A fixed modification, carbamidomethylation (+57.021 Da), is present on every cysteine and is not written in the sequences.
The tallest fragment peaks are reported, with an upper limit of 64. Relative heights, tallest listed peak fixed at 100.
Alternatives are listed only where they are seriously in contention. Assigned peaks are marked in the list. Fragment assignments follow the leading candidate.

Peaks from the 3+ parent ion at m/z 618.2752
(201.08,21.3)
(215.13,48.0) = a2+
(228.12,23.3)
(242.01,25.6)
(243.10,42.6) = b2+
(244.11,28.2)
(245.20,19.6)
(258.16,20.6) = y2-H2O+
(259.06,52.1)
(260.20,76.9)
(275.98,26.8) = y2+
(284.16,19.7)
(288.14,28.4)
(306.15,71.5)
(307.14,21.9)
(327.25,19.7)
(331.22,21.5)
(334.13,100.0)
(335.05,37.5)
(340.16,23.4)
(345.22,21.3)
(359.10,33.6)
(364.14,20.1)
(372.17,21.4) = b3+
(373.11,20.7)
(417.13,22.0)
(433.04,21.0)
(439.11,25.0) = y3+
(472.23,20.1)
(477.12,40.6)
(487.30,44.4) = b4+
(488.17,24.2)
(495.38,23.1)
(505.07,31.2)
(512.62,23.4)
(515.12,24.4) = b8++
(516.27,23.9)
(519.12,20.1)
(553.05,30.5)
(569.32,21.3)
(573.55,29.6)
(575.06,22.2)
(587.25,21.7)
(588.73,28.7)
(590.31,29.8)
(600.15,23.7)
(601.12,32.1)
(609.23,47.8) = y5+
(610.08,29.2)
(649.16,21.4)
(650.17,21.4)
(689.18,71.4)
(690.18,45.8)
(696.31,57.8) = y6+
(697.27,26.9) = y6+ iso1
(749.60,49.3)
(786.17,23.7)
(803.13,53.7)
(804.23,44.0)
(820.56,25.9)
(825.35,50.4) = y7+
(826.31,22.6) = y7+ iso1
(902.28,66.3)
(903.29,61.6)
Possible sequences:
1) LEEDFCYAESGLYTR [99%]
PTMs: only the fixed ones; Calculated monoisotopic mass: 1851.7985 Da; Bond coverage: 8 of 14; Source protein: Pulcherriminic acid synthase (cypX, O34926); Measured neutral mass: 1851.804 Da; Order not fixed by the main ion series: L1-E2, F5-A8, G11-L12, T14-R15

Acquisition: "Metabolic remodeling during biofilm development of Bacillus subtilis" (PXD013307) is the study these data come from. Derived from Bacillus subtilis subsp. subtilis NCIB 3610 = ATCC 6051 = DSM 10. The sample: strain: NCIB 3610; material: pellicle biofilm cells; time: 28 h. The protease used was trypsin. The method of fragmentation was HCD. Fragment masses are of low resolution, good to about 0.5 m/z.